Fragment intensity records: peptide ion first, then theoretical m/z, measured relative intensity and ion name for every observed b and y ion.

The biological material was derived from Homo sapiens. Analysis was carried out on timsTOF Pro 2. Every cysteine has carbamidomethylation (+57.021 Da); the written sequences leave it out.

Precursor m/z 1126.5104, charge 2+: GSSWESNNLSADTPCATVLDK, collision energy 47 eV
262.140 : 665 (y(2))
375.224 : 670 (y(3))
547.215 : 1000 (b(5))
575.340 : 330 (y(5))
634.247 : 592 (b(6))
646.377 : 686 (y(6))
806.408 : 969 (y(7))
862.333 : 649 (b(8))
903.460 : 450 (y(8))
975.417 : 288 (b(9))
1004.508 : 492 (y(9))
1062.449 : 230 (b(10))
1119.535 : 502 (y(10))
1190.572 : 319 (y(11))
1248.513 : 565 (b(12))
1277.604 : 482 (y(12))
1349.560 : 387 (b(13))

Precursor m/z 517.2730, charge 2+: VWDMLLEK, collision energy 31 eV
276.155 : 478 (y(2))
389.239 : 365 (y(3))
401.182 : 211 (b(3))
502.324 : 328 (y(4))
633.364 : 365 (y(5))
645.307 : 204 (b(5))
748.391 : 850 (y(6))
934.470 : 1000 (y(7))

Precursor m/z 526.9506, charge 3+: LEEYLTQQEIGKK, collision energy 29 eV
332.229 : 575 (y(3))
372.177 : 844 (b(3))
445.313 : 835 (y(4))
522.806 : 934 (y(9)(2+))
535.240 : 571 (b(4))
574.356 : 623 (y(5))
604.338 : 486 (y(10)(2+))
648.324 : 486 (b(5))
668.859 : 618 (y(11)(2+))
702.414 : 401 (y(6))
733.380 : 1000 (y(12)(2+))
749.372 : 467 (b(6))
830.473 : 264 (y(7))
931.521 : 604 (y(8))
1044.605 : 990 (y(9))

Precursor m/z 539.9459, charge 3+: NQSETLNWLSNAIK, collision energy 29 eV
243.109 : 502 (b(2))
260.197 : 1000 (y(2))
445.277 : 479 (y(4))
459.183 : 445 (b(4))
532.309 : 437 (y(5))
560.231 : 259 (b(5))
645.393 : 433 (y(6))
673.315 : 376 (b(6))
787.358 : 346 (b(7))
831.472 : 297 (y(7))
945.515 : 228 (y(8))
973.437 : 152 (b(8))

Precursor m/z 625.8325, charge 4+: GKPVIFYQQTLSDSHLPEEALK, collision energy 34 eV
331.234 : 615 (y(3))
382.245 : 641 (b(4))
460.277 : 565 (y(4))
495.329 : 527 (b(5))
512.277 : 805 (y(9)(2+))
589.319 : 595 (y(5))
613.307 : 454 (y(11)(2+))
642.397 : 588 (b(6))
669.849 : 489 (y(12)(2+))
686.372 : 714 (y(6))
720.372 : 817 (y(13)(2+))
784.402 : 271 (y(14)(2+))
799.456 : 344 (y(7))
805.461 : 531 (b(7))
848.431 : 1000 (y(15)(2+))
933.519 : 313 (b(8))
936.515 : 317 (y(8))
1061.578 : 244 (b(9))
1138.574 : 195 (y(10))
1225.606 : 336 (y(11))
1439.738 : 458 (y(13))

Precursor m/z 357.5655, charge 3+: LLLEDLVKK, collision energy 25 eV
275.208 : 740 (y(2))
366.219 : 684 (y(6)(2+))
374.276 : 463 (y(3))
422.761 : 883 (y(7)(2+))
469.302 : 48 (b(4))
487.360 : 502 (y(4))
602.387 : 1000 (y(5))
731.430 : 576 (y(6))
844.514 : 390 (y(7))

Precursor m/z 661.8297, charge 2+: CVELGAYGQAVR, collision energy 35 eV
260.106 : 47 (b(2))
389.149 : 1000 (b(3))
502.233 : 348 (b(4))
530.305 : 549 (y(5))
630.292 : 142 (b(6))
693.368 : 373 (y(6))
764.405 : 313 (y(7))
793.355 : 339 (b(7))
821.426 : 262 (y(8))
934.510 : 356 (y(9))
1063.553 : 476 (y(10))
1162.621 : 391 (y(11))

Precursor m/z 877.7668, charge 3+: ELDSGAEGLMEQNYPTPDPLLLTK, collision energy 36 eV
445.193 : 500 (b(4))
448.776 : 602 (y(8)(2+))
474.329 : 406 (y(4))
502.214 : 253 (b(5))
547.826 : 1000 (y(10)(2+))
629.358 : 401 (y(11)(2+))
684.465 : 358 (y(6))
702.294 : 398 (b(7))
750.409 : 460 (y(13)(2+))
759.316 : 298 (b(8))
872.400 : 384 (b(9))
896.545 : 304 (y(8))
997.593 : 222 (y(9))
1003.440 : 168 (b(10))
1065.543 : 267 (y(19)(2+))
1094.646 : 730 (y(10))
1132.483 : 241 (b(11))
1257.709 : 224 (y(11))
1260.541 : 304 (b(12))
1374.584 : 384 (b(13))

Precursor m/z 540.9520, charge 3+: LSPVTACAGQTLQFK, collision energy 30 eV
294.181 : 332 (y(2))
298.176 : 837 (b(3))
397.245 : 574 (b(4))
422.240 : 511 (y(3))
498.292 : 631 (b(5))
535.324 : 926 (y(4))
636.372 : 1000 (y(5))
710.866 : 816 (y(13)(2+))
729.360 : 532 (b(7))
764.430 : 474 (y(6))
821.452 : 568 (y(7))
892.489 : 642 (y(8))
1224.604 : 637 (y(11))

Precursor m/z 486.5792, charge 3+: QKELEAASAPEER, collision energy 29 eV
265.632 : 1000 (y(4)(2+))
304.162 : 437 (y(2))
350.187 : 319 (b(6)(2+))
386.203 : 304 (b(3))
429.222 : 603 (b(8)(2+))
433.204 : 337 (y(3))
499.287 : 331 (b(4))
530.257 : 503 (y(4))
601.288 : 232 (y(11)(2+))
601.294 : 358 (y(5))
688.326 : 684 (y(6))
699.367 : 560 (b(6))
759.363 : 503 (y(7))
830.400 : 226 (y(8))
928.473 : 307 (b(9))

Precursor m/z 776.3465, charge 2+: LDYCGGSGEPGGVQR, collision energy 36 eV
459.267 : 599 (y(4))
552.212 : 458 (b(4))
609.234 : 340 (b(5))
613.342 : 1000 (y(6))
666.255 : 363 (b(6))
799.406 : 113 (y(8))
886.438 : 297 (y(9))
939.351 : 755 (b(9))
943.459 : 684 (y(10))
1000.481 : 562 (y(11))
1150.447 : 373 (b(12))